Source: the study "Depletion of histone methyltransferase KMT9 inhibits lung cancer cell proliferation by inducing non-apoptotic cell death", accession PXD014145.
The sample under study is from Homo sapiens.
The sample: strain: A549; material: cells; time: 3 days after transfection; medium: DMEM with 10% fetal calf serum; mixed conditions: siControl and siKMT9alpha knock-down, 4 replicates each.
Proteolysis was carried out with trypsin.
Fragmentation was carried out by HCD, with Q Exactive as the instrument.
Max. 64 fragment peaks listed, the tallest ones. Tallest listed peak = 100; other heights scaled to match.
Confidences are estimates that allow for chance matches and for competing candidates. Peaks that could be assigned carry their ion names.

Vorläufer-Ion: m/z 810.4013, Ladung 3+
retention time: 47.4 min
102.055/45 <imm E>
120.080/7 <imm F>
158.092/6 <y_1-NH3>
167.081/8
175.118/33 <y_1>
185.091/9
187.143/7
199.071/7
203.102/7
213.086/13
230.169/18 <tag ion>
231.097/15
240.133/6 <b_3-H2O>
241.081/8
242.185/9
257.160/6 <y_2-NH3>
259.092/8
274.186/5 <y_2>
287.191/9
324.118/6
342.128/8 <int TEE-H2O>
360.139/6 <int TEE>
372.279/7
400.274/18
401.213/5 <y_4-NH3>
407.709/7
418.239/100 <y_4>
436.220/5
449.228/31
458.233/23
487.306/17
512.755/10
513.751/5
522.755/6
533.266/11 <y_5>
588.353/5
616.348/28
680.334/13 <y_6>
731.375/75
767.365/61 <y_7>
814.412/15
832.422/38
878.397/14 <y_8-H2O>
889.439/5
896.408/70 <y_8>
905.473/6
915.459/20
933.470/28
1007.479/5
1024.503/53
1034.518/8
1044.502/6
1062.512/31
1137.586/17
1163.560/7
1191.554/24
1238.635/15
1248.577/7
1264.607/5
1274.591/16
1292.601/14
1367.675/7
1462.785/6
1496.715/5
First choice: GLSEDTTEETLK(tmt)ESFDGSVR
Match confidence: 90%
Chemical formula: C99[13C]4H166N25[15N]O41
Intensity explained: 38%
Cleavages seen: 7 of 19
From protein: Nucleolin (NCL, P19338)
Position in protein: 578-597
Organism: Homo sapiens
Observed mass: 2428.182 Da